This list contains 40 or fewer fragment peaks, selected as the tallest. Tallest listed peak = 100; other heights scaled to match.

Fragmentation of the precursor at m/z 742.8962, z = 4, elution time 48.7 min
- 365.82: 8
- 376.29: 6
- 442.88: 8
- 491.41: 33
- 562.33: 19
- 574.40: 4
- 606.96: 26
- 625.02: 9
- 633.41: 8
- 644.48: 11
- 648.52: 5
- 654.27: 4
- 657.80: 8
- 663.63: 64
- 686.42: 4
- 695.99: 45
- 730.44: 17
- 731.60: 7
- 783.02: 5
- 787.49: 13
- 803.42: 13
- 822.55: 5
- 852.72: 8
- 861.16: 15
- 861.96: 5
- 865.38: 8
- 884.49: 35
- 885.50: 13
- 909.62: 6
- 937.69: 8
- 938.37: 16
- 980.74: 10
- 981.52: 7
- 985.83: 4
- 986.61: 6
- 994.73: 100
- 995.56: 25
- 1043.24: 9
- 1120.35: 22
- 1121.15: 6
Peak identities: -
Possible peptides: no reliable match
Measured neutral mass: 2967.556 Da

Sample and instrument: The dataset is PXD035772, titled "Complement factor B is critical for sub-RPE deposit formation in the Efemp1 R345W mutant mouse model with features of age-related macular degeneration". Species sampled: Mus musculus. The digestion used trypsin. MS instrument: Orbitrap Fusion Lumos | fragmentation: CID. Fragment tolerance: 0.5 m/z.